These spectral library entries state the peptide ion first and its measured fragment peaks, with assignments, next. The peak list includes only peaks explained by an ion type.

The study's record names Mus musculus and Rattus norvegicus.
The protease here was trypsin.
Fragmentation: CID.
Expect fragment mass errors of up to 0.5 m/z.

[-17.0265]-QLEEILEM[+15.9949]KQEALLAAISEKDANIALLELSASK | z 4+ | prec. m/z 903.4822
634.4 29 y6
721.7 17 b12(2+)
747.6 28 y7
778.0 11 b13(2+)
834.6 20 b14(2+)
842.5 7 y8-H2O
860.5 30 y8
870.2 19 b15(2+)
905.7 11 b16(2+)
918.1 60 b25(3+)
931.6 33 y9
932.7 11 y9 13C
955.8 31 b26(3+)
962.4 29 b17(2+)
1005.8 7 b18(2+)
1036.5 8 b28(3+)
1061.3 8 b19-H2O(2+)
1074.2 20 b29(3+)
1103.3 22 b30(3+)
1192.0 19 b21(2+)
1284.5 100 b23(2+)
1341.1 13 b24(2+)
1376.6 12 b25(2+)
1433.0 13 b26(2+)
Confidence: 0.99

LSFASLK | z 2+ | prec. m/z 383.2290
173.1 17 a2
201.0 25 b2
260.2 1 y2
283.1 3 y5(2+)
347.2 7 y3
418.2 12 y4
565.3 100 y5
634.3 3 y6-H2O
652.3 40 y6
Confidence: 0.99

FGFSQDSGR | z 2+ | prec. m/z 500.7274
205.1 10 b2
319.2 19 y3
352.2 12 b3
398.7 32 y7(2+)
434.3 44 y4
562.3 62 y5
649.3 100 y6
796.4 31 y7
853.4 27 y8
Confidence: 0.99

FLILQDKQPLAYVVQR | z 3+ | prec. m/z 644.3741
233.2 11 a2
261.1 11 b2
402.2 34 y3
473.4 46 y8(2+)
501.3 38 y4
502.3 14 y4 13C
542.5 20 b9(2+)
598.7 32 b10(2+)
601.5 13 y10(2+)
664.3 83 y5
665.4 26 y5 13C
716.1 25 b12(2+)
722.8 20 y12(2+)
735.4 100 y6
736.4 23 y6 13C
765.6 23 b13(2+)
779.6 63 y13(2+)
815.3 17 b14(2+)
836.2 86 y14(2+)
848.6 13 y7
945.7 19 y8
986.7 34 b8
987.6 14 b8 13C
Confidence: 0.99